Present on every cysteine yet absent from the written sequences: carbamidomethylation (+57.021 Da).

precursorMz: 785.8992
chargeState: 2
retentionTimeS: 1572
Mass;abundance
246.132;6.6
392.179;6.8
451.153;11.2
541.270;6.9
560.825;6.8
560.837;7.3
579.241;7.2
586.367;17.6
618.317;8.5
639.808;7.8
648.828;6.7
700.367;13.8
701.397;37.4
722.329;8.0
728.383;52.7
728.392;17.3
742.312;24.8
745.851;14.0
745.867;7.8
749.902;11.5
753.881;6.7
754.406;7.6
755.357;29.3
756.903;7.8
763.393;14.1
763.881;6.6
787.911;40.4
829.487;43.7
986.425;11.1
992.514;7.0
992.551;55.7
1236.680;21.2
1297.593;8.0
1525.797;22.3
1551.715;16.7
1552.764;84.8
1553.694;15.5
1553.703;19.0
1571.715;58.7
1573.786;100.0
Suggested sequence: DGYDKYKDQIVAR, 99%
Modifications: none
Monoisotopic mass: 1569.7787 Da
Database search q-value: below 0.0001
Measured neutral mass: 1569.784 Da
Order taken from the database: G2-D4, Q9-R13
Fragment matches:
- 586.367: y5
- 701.397: y6 +D
- 829.487: y7 +K
- 992.551: y8 +Y
- 560.825: y9++ +K
- 728.383: y12++ +GYD
- 451.153: b4
- 579.241: b5 +K
- 742.312: b6 +Y

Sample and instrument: This one is from Chryseobacterium nematophagum. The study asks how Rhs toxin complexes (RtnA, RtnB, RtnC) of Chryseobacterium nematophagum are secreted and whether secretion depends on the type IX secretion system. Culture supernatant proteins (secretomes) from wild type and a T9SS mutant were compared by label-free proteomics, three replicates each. Enzyme used for proteolysis: trypsin. Mass spectrometer used: timsTOF HT.